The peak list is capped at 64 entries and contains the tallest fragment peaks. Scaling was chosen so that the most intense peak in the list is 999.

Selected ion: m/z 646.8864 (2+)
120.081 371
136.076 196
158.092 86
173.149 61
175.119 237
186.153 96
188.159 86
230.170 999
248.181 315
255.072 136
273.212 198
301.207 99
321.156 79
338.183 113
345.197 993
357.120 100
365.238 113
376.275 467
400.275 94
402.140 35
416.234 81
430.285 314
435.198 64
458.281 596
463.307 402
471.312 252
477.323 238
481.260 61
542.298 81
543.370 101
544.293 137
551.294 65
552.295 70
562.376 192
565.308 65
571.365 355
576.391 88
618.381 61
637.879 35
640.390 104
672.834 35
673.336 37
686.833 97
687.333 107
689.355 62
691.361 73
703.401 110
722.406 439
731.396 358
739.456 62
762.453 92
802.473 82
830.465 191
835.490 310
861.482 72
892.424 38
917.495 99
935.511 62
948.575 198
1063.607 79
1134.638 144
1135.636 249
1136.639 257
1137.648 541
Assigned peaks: y1 (376.275) | y2 (463.307) | y3 (562.376) | y4 (722.406) | y5 (835.490) | y6 (948.575) | b1 (345.197) | b2 (458.281) | b3 (571.365) | b4 (731.396) | b5 (830.465) | b6 (917.495) | a2 (430.285) | a3 (543.370) | a4 (703.401) | a5 (802.473) | parent-18(2+) (637.879) | tag ion (230.170)
Plausible peptides:
- [+229.1629]-DIIC[+57.0215]VSK[+229.1629] (confidence 0.99)
Elemental formula: C51[13C]8H103N11[15N]2O16S | Matched intensity: 52% | Backbone bonds with an ion: 6 of 6 | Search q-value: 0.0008 | Protein's organism: Homo sapiens | Neutral mass: 1291.758 Da | Residues the ladder does not order: none

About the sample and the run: The biological material was derived from Homo sapiens. Conditions of this sample: material: lung tissue; clinical group: never-smoker lung adenocarcinoma without EGFR or ALK alteration; extract: tryptic peptides, high-pH reversed-phase fraction, global proteome; fraction: 7. The protein sample was treated with trypsin for digestion. Spectra were acquired by HCD fragmentation; the instrument was Q Exactive.